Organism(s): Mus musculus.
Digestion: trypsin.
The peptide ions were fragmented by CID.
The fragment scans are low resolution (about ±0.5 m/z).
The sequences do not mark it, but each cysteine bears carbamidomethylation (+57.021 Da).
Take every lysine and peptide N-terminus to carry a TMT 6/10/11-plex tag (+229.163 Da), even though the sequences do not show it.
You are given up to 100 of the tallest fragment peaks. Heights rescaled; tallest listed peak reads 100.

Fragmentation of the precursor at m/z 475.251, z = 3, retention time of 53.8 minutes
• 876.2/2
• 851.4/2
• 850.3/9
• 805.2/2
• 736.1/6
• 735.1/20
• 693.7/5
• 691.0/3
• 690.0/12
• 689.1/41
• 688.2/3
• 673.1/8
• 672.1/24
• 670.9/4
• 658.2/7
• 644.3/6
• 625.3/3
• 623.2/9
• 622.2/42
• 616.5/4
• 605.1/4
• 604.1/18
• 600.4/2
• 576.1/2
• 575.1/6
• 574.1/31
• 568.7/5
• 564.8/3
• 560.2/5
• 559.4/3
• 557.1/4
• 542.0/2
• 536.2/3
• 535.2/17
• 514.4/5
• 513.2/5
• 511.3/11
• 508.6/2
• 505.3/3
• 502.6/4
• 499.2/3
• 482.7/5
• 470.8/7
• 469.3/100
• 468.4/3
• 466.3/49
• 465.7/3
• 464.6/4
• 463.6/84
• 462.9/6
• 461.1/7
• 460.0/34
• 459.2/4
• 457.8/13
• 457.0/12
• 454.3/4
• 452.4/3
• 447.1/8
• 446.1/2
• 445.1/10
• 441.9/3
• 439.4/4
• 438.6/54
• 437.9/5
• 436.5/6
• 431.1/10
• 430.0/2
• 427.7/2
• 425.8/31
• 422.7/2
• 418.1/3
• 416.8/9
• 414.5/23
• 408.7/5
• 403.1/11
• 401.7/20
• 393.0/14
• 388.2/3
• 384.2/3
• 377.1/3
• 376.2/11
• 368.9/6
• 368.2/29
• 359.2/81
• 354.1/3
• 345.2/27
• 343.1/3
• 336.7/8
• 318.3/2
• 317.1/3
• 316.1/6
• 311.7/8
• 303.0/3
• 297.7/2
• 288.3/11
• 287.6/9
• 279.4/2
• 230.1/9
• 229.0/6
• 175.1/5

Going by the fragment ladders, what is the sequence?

For the precursor at m/z 475.251 in charge state 3+, the neutral mass is 1422.731 Da.

In the y series, reading runs from the C-terminus and begins at water plus a proton (19.018):
y1 175.1: +156.1 = R
y3 403.1: +228.0 = a gap that may be D + L/I, or E + V, or M + P, or N + N (this step gives no order)
y4 460.0: +56.9 = G
y5 574.1: +114.1 = N
y6 689.1: +115.0 = D
Mass difference, last y ion to MH+: 734.6 = a gap that this step does not resolve

Starting from a proton (1.007), the b series reads from the N-terminus:
b2 388.2: +387.2 = a gap that may be A + S, or G + T, after taking off the terminal +229.16 (this step gives no order)
b3 535.2: +147.0 = F
b4 622.2: +87.0 = S
b6 850.3: +228.1 = a gap that may be D + L/I, or E + V, or M + P, or N + N (this step gives no order)

b 622.2 plus y 689.1 differs from the neutral mass plus two protons by 113.4 = L/I

What the steps support is [gap 387.2]FSLDNG[gap 228.0]R; they leave the rest open. L stands for leucine or isoleucine, which have the same mass.

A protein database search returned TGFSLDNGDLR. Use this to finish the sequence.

387.2 = [TMT6plex]-TG (calculated 387.232)
228.0 = DL (calculated 228.111)
Total: 1422.731 Da calculated, 1422.731 Da from the precursor.

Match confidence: confident
Assigned peaks:
  469.3 precursor-H2O+++
  359.2 b5-H2O++
  622.2 b4
  689.1 y6
  460.0 y4
  574.1 y5
  425.8 b6++
  368.2 b5++
  345.2 y6++
  401.7 y7++
  604.1 b4-H2O
  535.2 b3
  690.0 y6 isotope
  511.3 b8++
  403.1 y3
  445.1 y8++
  416.8 b6-H2O++
  623.2 b4 isotope
  850.3 b6
  287.6 y5++
  461.1 y4 isotope
  575.1 y5 isotope
  175.1 y1
  605.1 b4-H2O isotope
  388.2 b2
  536.2 b3 isotope
  851.4 b6 isotope